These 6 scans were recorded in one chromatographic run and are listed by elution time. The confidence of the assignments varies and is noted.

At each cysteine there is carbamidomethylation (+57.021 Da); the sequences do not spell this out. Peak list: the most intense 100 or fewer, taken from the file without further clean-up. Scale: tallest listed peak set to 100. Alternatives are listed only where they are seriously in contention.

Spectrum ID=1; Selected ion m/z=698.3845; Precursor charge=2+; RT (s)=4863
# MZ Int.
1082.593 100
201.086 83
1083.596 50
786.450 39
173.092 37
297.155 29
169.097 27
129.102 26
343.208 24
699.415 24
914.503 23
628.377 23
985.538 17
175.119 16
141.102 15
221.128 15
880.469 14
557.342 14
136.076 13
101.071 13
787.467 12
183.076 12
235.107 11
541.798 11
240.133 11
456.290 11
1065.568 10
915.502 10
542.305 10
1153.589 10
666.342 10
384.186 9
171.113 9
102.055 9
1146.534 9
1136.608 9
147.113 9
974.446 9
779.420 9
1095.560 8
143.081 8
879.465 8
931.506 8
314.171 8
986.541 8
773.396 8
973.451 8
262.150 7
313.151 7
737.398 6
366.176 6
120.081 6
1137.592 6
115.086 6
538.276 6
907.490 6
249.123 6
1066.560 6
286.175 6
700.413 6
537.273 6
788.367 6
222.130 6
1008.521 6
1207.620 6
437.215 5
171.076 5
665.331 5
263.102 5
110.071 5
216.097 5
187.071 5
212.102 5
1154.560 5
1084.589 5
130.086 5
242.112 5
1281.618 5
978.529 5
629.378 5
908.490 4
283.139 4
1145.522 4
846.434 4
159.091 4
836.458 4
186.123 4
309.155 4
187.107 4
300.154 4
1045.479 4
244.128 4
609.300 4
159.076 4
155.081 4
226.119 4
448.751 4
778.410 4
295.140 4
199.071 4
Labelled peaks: 1082.593 [y11], 201.086 [b2], 1083.596 [y11 M+1], 786.450 [y8], 173.092 [a2], 297.155 [internal-PAQ], 169.097 [internal-PA], 343.208 [y3], 914.503 [y9], 628.377 [y6], 985.538 [y10], 175.119 [y1], 141.102 [internal-PA-CO], 557.342 [y5], 101.071 [immonium Q], 183.076 [b2-H2O], 541.798 [y11 2+], 456.290 [y4], 1065.568 [y11-NH3], 915.502 [y9 M+1], 542.305 [y11 2+ M+1], 384.186 [internal-PAQS], 102.055 [a1], 143.081 [internal-AA], 314.171 [b3], 986.541 [y10 M+1], 115.086 [internal-AA-CO], 286.175 [a3], 216.097 [internal-QS], 629.378 [y6 M+1], 244.128 [internal-AAT], 159.076 [internal-SA], 226.119 [internal-AAT-H2O], 448.751 [y9-H2O 2+]
Interpretation: (ac)-SALPAQSAATLPAR (confidence 85%)
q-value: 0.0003
Protein: Spectrin beta chain, non-erythrocytic 1 (Sptbn1, Q62261)
Observed mass: 1394.754 Da

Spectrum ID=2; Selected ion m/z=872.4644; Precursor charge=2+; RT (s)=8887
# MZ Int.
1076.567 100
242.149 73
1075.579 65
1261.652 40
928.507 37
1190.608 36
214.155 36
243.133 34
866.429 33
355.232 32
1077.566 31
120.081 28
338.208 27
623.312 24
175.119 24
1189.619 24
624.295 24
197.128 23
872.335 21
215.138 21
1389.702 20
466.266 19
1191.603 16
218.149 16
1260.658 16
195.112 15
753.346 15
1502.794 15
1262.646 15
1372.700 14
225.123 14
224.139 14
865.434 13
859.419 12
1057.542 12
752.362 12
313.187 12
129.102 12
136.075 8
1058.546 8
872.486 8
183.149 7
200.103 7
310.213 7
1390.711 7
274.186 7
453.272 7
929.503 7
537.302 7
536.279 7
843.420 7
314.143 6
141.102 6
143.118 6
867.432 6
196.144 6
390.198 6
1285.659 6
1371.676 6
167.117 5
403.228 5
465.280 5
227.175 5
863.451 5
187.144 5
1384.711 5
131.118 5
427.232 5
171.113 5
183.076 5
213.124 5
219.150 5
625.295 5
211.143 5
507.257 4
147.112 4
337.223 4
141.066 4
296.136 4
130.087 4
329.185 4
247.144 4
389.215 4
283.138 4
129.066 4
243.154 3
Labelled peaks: 242.149 [b2], 1075.579 [y10], 1261.652 [y12], 1190.608 [y11], 214.155 [a2], 243.133 [internal-LE], 355.232 [b3], 120.081 [immonium F], 338.208 [b3-NH3], 623.312 [y6], 215.138 [internal-LE-CO], 1389.702 [y13], 466.266 [b4-NH3], 1191.603 [y11 M+1], 218.149 [y2], 1502.794 [y14], 1262.646 [y12 M+1], 1372.700 [y13-NH3], 225.123 [b2-NH3], 224.139 [b2-H2O], 865.434 [y8], 752.362 [y7], 313.187 [internal-LQA], 129.102 [y1-H2O], 183.149 [internal-PI-CO], 200.103 [internal-QA], 1390.711 [y13 M+1], 453.272 [internal-PILE], 537.302 [b5-NH3], 536.279 [y5], 1371.676 [y13-H2O], 465.280 [b4-H2O], 227.175 [internal-LL], 863.451 [prec-H2O 2+], 219.150 [y2 M+1], 211.143 [internal-PI], 147.112 [y1], 337.223 [b3-H2O], 130.087 [y1-NH3], 389.215 [y4], 243.154 [b2 M+1]
Interpretation: QLLQAN(deam)PILESFGNAK (confidence 90%)
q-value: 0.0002
Protein: Myosin-10 (Myh10, Q61879)
Observed mass: 1742.914 Da

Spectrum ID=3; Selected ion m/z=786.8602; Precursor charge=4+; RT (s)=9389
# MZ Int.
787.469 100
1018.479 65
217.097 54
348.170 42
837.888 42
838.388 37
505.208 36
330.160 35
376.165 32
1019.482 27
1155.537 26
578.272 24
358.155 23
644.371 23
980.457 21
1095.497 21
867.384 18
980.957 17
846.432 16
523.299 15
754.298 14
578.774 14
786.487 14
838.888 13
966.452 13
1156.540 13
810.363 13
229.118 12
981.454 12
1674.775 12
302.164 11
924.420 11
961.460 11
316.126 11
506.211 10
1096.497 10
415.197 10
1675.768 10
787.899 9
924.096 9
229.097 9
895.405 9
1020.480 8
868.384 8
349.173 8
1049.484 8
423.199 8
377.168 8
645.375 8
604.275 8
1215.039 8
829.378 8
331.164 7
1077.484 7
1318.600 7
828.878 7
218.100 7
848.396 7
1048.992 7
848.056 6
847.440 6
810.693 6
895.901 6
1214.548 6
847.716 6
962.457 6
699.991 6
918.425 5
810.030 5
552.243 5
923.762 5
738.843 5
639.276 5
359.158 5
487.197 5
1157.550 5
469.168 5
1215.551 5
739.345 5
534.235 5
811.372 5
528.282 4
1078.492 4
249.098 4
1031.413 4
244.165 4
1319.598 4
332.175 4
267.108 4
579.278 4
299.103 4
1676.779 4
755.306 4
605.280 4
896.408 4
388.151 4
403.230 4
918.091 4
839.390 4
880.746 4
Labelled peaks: 1018.479 [y9], 348.170 [a2], 837.888 [y15 2+], 838.388 [y15 2+ M+1], 505.208 [b3], 376.165 [b2], 1019.482 [y9 M+1], 1155.537 [y10], 578.272 [y10 2+], 358.155 [b2-H2O], 644.371 [y5], 980.457 [y18 2+], 980.957 [y18 2+ M+1], 846.432 [y7], 578.774 [y10 2+ M+1], 838.888 [y15 2+ M+2], 1156.540 [y10 M+1], 810.363 [y22 3+ M+1], 229.118 [internal-EV], 981.454 [y18 2+ M+2], 1674.775 [y15], 961.460 [y8], 506.211 [b3 M+1], 415.197 [internal-WEV], 1675.768 [y15 M+1], 924.096 [y25 3+ M+1], 895.405 [y16 2+], 1020.480 [y9 M+2], 349.173 [a2 M+1], 423.199 [internal-HGID], 377.168 [b2 M+1], 645.375 [y5 M+1], 604.275 [b4], 829.378 [y15-NH3 2+], 1318.600 [y11], 828.878 [y15-H2O 2+], 848.396 [y23 3+ M+2], 1048.992 [y19 2+], 848.056 [y23 3+ M+1], 847.440 [y7 M+1], 810.693 [y22 3+ M+2], 895.901 [y16 2+ M+1], 1214.548 [y22 2+], 847.716 [y23 3+], 962.457 [y8 M+1], 810.030 [y22 3+], 923.762 [y25 3+], 738.843 [y13 2+], 359.158 [b2-H2O M+1], 487.197 [b3-H2O], 1157.550 [y10 M+2], 469.168 [internal-SDEH], 739.345 [y13 2+ M+1], 528.282 [internal-WEVI], 249.098 [internal-EH-H2O], 1319.598 [y11 M+1], 267.108 [internal-EH], 579.278 [y10 2+ M+2], 1676.779 [y15 M+2], 605.280 [b4 M+1], 896.408 [y16 2+ M+2], 403.230 [y3], 839.390 [y15 2+ M+3], 880.746 [y24 3+]
Interpretation: (ac)-FWEVISDEHGIDPTGTYHGDSDLQLDR (confidence 70%)
Observed mass: 3143.412 Da

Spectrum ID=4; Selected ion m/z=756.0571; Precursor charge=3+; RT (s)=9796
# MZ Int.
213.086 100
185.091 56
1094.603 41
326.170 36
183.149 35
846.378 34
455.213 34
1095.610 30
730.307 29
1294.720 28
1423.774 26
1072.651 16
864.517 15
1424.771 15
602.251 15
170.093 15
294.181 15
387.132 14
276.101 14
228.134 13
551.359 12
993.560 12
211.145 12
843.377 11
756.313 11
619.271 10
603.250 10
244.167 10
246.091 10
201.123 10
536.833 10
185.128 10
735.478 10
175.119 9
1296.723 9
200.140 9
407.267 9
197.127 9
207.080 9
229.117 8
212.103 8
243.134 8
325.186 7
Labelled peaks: 213.086 [b2], 185.091 [a2], 1094.603 [y9], 326.170 [b3], 455.213 [b4], 1095.610 [y9 M+1], 730.307 [b6], 1294.720 [y11], 1423.774 [y12], 864.517 [y7], 1424.771 [y12 M+1], 602.251 [b5], 276.101 [internal-M(ox)Q], 551.359 [y4], 993.560 [y8], 843.377 [b7], 603.250 [b5 M+1], 201.123 [internal-SL], 185.128 [internal-LA], 735.478 [y6], 229.117 [internal-DL], 243.134 [internal-LE]
Interpretation: (+26)-ADLEM(ox)QIESLTEELAYLKK (confidence 90%)
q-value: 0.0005
Protein: Keratin, type I cytoskeletal 10 (KRT10, P13645)
Observed mass: 2265.149 Da

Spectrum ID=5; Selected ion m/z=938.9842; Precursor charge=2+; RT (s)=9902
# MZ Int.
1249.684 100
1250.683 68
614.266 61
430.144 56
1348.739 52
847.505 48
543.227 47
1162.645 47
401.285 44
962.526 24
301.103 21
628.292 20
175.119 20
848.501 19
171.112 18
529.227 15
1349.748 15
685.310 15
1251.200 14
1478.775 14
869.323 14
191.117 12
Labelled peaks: 1249.684 [y11], 1250.683 [y11 M+1], 1348.739 [y12], 847.505 [y7], 1162.645 [y10], 401.285 [y3], 962.526 [y8], 628.292 [b5], 175.119 [y1], 848.501 [y7 M+1], 171.112 [b1], 529.227 [b4], 1349.748 [y12 M+1]
Interpretation: (ac)-KNDEVSSLDAFLDLIR (confidence 90%)
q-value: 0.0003
Protein: Excitatory amino acid transporter 2 (Slc1a2, P43006)
Observed mass: 1875.954 Da

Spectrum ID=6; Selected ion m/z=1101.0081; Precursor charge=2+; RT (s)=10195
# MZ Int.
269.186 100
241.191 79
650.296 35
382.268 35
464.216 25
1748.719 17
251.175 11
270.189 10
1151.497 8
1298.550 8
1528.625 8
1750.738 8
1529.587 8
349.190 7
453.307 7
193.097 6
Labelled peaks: 269.186 [b2], 241.191 [a2], 650.296 [y5], 382.268 [b3], 464.216 [y4], 1748.719 [y14], 251.175 [b2-H2O], 270.189 [b2 M+1], 1151.497 [y9], 1528.625 [y12], 349.190 [y3], 453.307 [b4]
Interpretation: (ac)-LLLAGYDDFNCNIWDAMK (confidence 85%)
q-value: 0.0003
Protein: Guanine nucleotide-binding protein G(I)/G(S)/G(T) subunit beta-2 (Gnb2, P62880)
Observed mass: 2200.002 Da

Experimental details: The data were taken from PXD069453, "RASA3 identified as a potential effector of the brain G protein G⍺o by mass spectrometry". The sample derives from Mus musculus. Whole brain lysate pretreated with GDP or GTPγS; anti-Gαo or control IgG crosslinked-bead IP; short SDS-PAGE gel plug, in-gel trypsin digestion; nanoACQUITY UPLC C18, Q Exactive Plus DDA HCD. The proteins underwent trypsin digestion. Recorded on Q Exactive Plus.